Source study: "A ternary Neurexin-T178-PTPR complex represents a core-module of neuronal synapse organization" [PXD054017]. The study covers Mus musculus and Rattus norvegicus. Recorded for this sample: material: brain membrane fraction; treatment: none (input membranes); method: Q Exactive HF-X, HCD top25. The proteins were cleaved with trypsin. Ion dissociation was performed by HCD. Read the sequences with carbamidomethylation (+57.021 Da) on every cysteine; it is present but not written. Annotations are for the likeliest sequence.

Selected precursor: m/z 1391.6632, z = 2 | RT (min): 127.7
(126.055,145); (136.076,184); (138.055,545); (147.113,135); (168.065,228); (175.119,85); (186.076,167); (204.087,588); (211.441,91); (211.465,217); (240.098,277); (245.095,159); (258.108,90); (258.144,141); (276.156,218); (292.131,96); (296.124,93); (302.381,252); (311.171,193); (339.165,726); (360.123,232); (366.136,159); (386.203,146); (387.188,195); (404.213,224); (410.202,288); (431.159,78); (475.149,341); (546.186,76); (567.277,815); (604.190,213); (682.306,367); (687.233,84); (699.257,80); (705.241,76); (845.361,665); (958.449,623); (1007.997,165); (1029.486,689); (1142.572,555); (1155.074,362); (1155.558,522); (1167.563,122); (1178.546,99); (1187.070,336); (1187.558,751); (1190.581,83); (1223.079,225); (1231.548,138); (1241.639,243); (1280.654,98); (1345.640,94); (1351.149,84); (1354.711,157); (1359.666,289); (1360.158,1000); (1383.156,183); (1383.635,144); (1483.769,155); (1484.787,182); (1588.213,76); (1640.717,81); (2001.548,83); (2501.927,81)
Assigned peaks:
ion	m/z
y1+	147.11
y2+	276.16
y3+	404.21
y4+	567.28
y5+	682.31
y6+	845.36
y7+	958.45
y8+	1029.49
y9+	1142.57
y10+	1241.64
y11+	1354.71
y12+	1483.77
y20++	1187.07
b2+	240.10
b3+	339.17
b4+	410.20
y2-H2O+	258.14
y3-H2O+	386.20
y3-NH3+	387.19
y20-CH4SO++	1155.07
y20-NH3++	1178.55
a3+	311.17
p-CH4SO++	1359.67
p-NH3++	1383.16
PM(ox) internal	245.10
QE internal	258.11
YQ internal	292.13
PM(ox)D internal	360.12
APM(ox)D internal	431.16
PM(ox)DD internal	475.15
PM(ox)DDE internal	604.19
PM(ox)DDET internal	705.24
imm(Y)	136.08
y20-CH4SO++ 13C	1155.56
y20++ 13C	1187.56
p-NH3++ 13C	1383.64
y12+ 13C	1484.79
Possible sequences:
1) (pyro)-QQVAPM(ox)DDETGKELVLALYDYQEK - confident, 99%
Modified residues: cyclisation to pyroglutamate on the N-terminus and oxidation on M6
Chemical formula: C122H188N28O44S
Calculated mass: 2781.3055 Da
Intensity explained: 68%
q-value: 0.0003